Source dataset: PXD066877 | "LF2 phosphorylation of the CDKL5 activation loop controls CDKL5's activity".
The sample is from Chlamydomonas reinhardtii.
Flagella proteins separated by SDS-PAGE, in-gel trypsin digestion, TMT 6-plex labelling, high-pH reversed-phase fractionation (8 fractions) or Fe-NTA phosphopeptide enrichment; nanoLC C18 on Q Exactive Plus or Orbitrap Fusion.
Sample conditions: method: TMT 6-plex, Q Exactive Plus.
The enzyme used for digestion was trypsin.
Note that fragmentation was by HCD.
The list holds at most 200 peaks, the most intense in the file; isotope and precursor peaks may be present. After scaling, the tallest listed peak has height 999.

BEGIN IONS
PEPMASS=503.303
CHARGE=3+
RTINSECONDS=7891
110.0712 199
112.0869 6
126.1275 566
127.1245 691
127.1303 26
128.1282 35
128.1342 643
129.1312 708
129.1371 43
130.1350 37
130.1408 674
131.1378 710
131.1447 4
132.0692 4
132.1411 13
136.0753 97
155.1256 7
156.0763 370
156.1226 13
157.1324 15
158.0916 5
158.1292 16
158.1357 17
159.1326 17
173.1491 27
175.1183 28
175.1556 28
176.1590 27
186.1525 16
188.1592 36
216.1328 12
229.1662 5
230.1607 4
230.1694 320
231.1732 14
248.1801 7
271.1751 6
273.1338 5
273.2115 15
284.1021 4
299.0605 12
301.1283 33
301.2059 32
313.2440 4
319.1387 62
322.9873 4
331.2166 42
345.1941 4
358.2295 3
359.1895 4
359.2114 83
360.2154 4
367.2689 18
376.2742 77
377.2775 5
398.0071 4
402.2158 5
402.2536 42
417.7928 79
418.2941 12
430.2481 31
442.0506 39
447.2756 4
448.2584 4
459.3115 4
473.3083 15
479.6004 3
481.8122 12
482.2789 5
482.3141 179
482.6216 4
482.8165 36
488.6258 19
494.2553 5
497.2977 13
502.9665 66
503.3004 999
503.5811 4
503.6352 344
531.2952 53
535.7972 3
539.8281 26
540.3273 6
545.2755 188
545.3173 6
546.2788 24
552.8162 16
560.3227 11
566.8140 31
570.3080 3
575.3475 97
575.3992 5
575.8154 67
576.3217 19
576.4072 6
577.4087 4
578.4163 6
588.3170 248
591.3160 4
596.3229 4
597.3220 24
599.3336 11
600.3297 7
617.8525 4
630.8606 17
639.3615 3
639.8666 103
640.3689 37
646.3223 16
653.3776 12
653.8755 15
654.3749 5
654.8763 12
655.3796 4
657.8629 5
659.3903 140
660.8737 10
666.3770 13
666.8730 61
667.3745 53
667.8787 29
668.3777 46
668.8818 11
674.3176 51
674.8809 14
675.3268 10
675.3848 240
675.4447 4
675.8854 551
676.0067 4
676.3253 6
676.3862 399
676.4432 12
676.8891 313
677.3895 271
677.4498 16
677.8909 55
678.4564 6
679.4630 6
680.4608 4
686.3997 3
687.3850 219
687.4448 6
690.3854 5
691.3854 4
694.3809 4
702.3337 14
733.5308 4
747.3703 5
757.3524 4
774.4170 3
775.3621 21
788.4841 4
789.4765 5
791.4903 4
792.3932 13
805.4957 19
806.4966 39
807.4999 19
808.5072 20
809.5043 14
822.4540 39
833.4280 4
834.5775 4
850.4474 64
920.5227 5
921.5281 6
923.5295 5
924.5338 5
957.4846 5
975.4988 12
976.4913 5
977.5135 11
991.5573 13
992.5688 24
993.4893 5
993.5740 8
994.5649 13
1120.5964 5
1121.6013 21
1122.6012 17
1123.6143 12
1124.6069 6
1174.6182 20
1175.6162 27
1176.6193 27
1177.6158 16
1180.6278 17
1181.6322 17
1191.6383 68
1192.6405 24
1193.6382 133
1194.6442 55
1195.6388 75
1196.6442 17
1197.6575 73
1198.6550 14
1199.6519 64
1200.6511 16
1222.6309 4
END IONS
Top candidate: [TMT6plex]-EADETK[TMT6plex]K[TMT6plex] (prob. 99%)
PTMs: a TMT 6/10/11-plex tag on the N-terminus, a TMT 6/10/11-plex tag on K6 and a TMT 6/10/11-plex tag on K7 | Formula: C57[13C]12H117N12[15N]3O21 | Bonds covered: 6 of 6 | From protein: Uncharacterized protein (CHLRE_09g392282v5, A0A2K3DE97) | Taxon: Chlamydomonas reinhardtii | Observed mass: 1506.887 Da | Stretches of unproven order: none
Fragment assignments: parent^3 (503.3004); reporter (131.1378); reporter (129.1312); reporter (127.1245); reporter (130.1408); reporter (128.1342); reporter (126.1275); parent^3 M+1 (503.6352); tag ion (230.1694); b3 (545.2755); y4^2 (482.3141); y6^2 (575.3475); b1 (359.2114); y3^2 (417.7928); y1 (376.2742); b4 (674.3176); reporter (129.1371); a2 (402.2536); a1 (331.2166); reporter (130.1350); y4^2 M+1 (482.8165); reporter (128.1282); b2 (430.2481); b6^2 (566.8140); y5^2 (539.8281); reporter (127.1303); b3 M+1 (546.2788); b5 (775.3621); y2^2 (367.2689); a4 (646.3223); y4-18^2 (473.3083); tag ion M+1 (231.1732); parent-18^3 (497.2977); reporter M+1 (132.1411); y3^2 M+1 (418.2941); b4 M+1 (675.3268); y5^2 M+1 (540.3273); a5 (747.3703); y1 M+1 (377.2775); b1 M+1 (360.2154); reporter (131.1447); y2 (733.5308); y3 (834.5775); b5-18 (757.3524)